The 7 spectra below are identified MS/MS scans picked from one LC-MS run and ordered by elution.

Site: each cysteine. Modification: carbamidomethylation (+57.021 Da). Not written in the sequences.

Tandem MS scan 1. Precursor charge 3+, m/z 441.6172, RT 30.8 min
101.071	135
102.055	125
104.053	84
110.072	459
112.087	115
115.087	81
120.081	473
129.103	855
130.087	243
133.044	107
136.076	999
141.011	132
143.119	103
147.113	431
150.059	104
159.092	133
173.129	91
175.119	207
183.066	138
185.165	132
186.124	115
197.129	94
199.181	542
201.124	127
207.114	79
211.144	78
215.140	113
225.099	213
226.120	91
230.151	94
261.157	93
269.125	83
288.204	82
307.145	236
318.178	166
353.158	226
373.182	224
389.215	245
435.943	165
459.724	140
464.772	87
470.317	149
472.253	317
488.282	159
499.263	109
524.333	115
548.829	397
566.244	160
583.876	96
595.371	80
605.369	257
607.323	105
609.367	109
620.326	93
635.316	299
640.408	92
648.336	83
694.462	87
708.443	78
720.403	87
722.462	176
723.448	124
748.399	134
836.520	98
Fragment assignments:
175.119 y1 +R
583.876 y11²⁺
186.124 b3²⁺ +RLT
470.317 b4 +V
640.408 b6 +LG
524.333 y4-NH3
595.371 y5-NH3
836.520 y8-NH3
435.943 prec-NH3³⁺
112.087 Imm-R-NH3
ID: RLTVLGAALRPR
Conf.: high
Also possible: nothing close
Calculated monoisotopic mass: 1321.8306 Da; Backbone bonds with an ion: 5 of 11

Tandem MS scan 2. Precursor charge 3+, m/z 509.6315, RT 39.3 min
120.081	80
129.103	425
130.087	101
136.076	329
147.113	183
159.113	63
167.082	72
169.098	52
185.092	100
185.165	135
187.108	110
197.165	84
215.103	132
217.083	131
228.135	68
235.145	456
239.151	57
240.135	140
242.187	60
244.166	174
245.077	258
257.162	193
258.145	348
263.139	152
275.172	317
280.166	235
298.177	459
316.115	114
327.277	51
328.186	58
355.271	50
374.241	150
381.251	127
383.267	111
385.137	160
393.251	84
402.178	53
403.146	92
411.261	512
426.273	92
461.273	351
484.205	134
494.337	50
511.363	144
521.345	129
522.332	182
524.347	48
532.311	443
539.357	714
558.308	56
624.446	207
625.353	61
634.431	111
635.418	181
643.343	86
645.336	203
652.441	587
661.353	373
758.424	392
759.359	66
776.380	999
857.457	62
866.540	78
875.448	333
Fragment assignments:
147.113 y1 +K
275.172 y2 +Q
374.241 y3 +V
461.273 y4 +S
532.311 y5 +A
661.353 y6 +E
776.380 y7 +D
875.448 y8 +V
242.187 b2 +KL
426.273 b4 +PS
539.357 b5 +I
652.441 b6 +L
866.540 b8 +VD
129.103 y1-H2O
130.087 y1-NH3
257.162 y2-H2O
258.145 y2-NH3
759.359 y7-NH3
521.345 b5-H2O
522.332 b5-NH3
634.431 b6-H2O
635.418 b6-NH3
511.363 a5
624.446 a6
159.113 internal-SV-CO
167.082 internal-PS-H2O
169.098 internal-SV-H2O
185.092 internal-PS
187.108 internal-SV
215.103 internal-VD
217.083 internal-DE-CO
228.135 internal-VQ
245.077 internal-DE
280.166 internal-LPS-H2O
298.177 internal-LPS
316.115 internal-DEA
328.186 internal-LVD
403.146 internal-DEAS
411.261 internal-LPSI
625.353 internal-PSILVD
ID: KLPSILVDEASVQK
Conf.: very high
Also possible: nothing close
Calculated monoisotopic mass: 1525.8716 Da; Backbone bonds with an ion: 11 of 13

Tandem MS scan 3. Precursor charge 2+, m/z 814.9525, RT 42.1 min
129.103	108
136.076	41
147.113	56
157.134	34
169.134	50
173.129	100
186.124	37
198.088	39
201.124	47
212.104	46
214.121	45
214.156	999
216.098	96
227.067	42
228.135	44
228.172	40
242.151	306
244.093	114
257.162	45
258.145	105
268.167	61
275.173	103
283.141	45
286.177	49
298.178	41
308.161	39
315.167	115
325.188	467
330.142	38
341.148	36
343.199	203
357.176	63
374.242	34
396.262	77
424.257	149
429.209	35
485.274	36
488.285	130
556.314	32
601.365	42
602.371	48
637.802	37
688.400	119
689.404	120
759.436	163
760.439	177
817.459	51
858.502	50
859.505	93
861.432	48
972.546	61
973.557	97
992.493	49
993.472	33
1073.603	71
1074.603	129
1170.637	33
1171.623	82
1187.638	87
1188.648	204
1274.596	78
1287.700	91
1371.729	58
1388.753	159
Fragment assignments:
147.113 y1 +K
374.242 y3 +QV
858.502 y7
1073.603 y9 +SQ
1371.729 y12 +LNA
258.145 b2 +EK
485.274 b4 +LN
556.314 b5 +A
129.103 y1-H2O
228.172 y2-H2O
ID: EKLNASQLELEQVK
Conf.: high
Also possible: nothing close
Calculated monoisotopic mass: 1627.8781 Da; Backbone bonds with an ion: 6 of 13; Protein: WEB family protein At3g02930, chloroplastic-like (LOC104245407, A0A1U7YBI2)

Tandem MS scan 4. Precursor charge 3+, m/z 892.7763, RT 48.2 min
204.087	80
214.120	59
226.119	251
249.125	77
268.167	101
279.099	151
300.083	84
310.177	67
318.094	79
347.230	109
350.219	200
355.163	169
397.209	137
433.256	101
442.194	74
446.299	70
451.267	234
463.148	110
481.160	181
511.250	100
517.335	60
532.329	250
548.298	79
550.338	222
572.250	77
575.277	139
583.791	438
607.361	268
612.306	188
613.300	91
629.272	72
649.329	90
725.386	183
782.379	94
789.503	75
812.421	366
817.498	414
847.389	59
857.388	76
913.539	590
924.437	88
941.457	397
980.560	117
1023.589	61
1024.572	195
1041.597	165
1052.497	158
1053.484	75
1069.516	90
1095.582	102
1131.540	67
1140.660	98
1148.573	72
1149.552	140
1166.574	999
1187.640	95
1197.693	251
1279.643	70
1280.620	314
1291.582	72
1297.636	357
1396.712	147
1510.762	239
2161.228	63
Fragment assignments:
310.177 y2 +YK
397.209 y3 +S
511.250 y4 +N
612.306 y5 +T
725.386 y6 +L
812.421 y7 +S
941.457 y8 +E
1069.516 y9 +Q
1166.574 y10 +P
583.791 y10²⁺
1280.620 y11 +N
350.219 b3 +VIH
451.267 b4 +T
550.338 b5 +V
607.361 b6 +G
817.498 b8 +PI
980.560 b9 +Y
1095.582 b10 +D
548.298 b10²⁺
1297.636 b12 +SD
649.329 b12²⁺
1396.712 b13 +V
1510.762 b14 +N
924.437 y8-NH3
1052.497 y9-NH3
1148.573 y10-H2O
1149.552 y10-NH3
575.277 y10-NH3²⁺
782.379 y14-H2O²⁺
433.256 b4-H2O
532.329 b5-H2O
1279.643 b12-H2O
789.503 a8
214.120 internal-VN
226.119 internal-PQ
268.167 internal-GPI
279.099 internal-YD
300.083 internal-DSD-H2O
318.094 internal-DSD
355.163 internal-PQE
442.194 internal-PQES
481.160 internal-YDSD
ID: VIHTVGPIYDSDVNPQESLTNSYK
Conf.: very high
Also possible: nothing close
Calculated monoisotopic mass: 2675.3079 Da; Backbone bonds with an ion: 18 of 23

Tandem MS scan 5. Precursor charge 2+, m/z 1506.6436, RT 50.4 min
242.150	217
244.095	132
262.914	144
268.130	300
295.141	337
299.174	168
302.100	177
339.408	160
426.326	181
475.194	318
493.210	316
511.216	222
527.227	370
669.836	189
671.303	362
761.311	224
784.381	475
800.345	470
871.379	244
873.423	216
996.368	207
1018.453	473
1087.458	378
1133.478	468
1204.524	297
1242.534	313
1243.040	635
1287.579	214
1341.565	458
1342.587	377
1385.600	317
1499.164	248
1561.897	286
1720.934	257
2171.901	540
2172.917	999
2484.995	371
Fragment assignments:
527.227 y4
800.345 y6 +CL
871.379 y7 +A
1018.453 y8 +F
1133.478 y9 +D
1204.524 y10 +A
1341.565 y11 +H
2171.901 y18
1242.534 y21²⁺ +PSQ
244.095 b2 +EN
511.216 b5-H2O
1243.040 y21²⁺+i
2172.917 y18+i
ID: ENPTSPSQPCCTALQHADFACLCGYK
Conf.: high
Also possible: nothing close
Calculated monoisotopic mass: 3011.2670 Da; Backbone bonds with an ion: 10 of 25

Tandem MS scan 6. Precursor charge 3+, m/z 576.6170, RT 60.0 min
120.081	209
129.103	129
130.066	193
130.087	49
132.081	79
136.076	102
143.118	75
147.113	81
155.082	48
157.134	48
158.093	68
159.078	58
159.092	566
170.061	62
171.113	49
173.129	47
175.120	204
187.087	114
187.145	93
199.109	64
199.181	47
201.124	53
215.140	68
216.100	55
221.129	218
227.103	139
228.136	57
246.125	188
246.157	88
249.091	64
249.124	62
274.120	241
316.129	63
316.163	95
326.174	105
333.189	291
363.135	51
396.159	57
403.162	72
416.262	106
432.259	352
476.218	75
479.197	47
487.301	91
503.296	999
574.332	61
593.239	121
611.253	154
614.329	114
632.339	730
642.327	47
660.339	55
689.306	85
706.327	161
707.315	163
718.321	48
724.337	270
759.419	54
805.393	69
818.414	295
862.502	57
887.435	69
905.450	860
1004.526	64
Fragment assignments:
175.120 y1 +R
246.157 y2 +A
333.189 y3 +S
432.259 y4 +V
503.296 y5 +A
632.339 y6 +E
818.414 y7 +W
905.450 y8 +S
1004.526 y9 +V
249.124 b2 +TF
396.159 b3 +M(ox)
611.253 b5 +TN
724.337 b6 +L
158.093 y1-NH3
316.163 y3-NH3
614.329 y6-H2O
887.435 y8-H2O
479.197 b4-H2O
593.239 b5-H2O
660.339 b6-CH4SO
706.327 b6-H2O
707.315 b6-NH3
805.393 b7-H2O
221.129 a2
143.118 internal-AV-CO
159.078 internal-SA
171.113 internal-AV
216.100 internal-TN
228.136 internal-NL
246.125 internal-SW-CO
249.091 internal-M(ox)T
274.120 internal-SW
316.129 internal-WE
363.135 internal-M(ox)TN
403.162 internal-SWE
476.218 internal-M(ox)TNL
120.081 Imm-F
159.092 Imm-W
ID: TFM(ox)TNLVSWEAVSAR
Conf.: very high
Also possible: nothing close
Calculated monoisotopic mass: 1726.8349 Da; Backbone bonds with an ion: 12 of 14; Protein: Superoxide dismutase [Fe] 1, chloroplastic (FSD1, P21276)

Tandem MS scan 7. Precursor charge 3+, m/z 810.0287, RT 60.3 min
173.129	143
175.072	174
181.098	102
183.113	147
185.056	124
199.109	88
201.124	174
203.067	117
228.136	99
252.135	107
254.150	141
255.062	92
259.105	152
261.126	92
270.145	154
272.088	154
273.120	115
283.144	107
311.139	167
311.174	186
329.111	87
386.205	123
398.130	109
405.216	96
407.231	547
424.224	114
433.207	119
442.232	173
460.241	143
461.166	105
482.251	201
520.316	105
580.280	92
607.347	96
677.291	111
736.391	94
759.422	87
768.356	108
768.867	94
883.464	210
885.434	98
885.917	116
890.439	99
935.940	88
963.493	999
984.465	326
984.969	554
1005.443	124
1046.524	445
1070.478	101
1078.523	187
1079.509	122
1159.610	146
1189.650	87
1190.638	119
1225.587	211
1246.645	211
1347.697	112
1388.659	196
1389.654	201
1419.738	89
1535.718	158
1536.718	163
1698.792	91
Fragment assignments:
460.241 y4
963.493 y8
482.251 y8²⁺
1078.523 y9 +D
1225.587 y10 +F
1388.659 y11 +Y
1535.718 y12 +F
768.356 y12²⁺
1698.792 y13 +Y
935.940 y15²⁺ +TA
984.465 y16²⁺ +P
203.067 b2 +DS
461.166 b5 +SGN
442.232 y4-H2O
185.056 b2-H2O
272.088 b3-H2O
329.111 b4-H2O
175.072 a2
252.135 internal-PTA-H2O
259.105 internal-SGN
270.145 internal-PTA
433.207 internal-PTAY
580.280 internal-PTAYF
984.969 y16²⁺+i
1389.654 y11+i
1536.718 y12+i
ID: DSSGNPTAYFYFDPYSRPSEK
Conf.: very high
Also possible: nothing close
Calculated monoisotopic mass: 2427.0655 Da; Backbone bonds with an ion: 10 of 20
Likely also present: ISATSIYFESLPYK (2+, m/z 809.92): b2 201.124, y3 407.231, y4 520.316, y5 607.347, b7 736.391, b8 883.464, y8 1046.524, y9 1159.610, y10 1246.645, y11 1347.697

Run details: Peptides were produced with trypsin as the protease. Instrument = Q Exactive; fragmentation = HCD.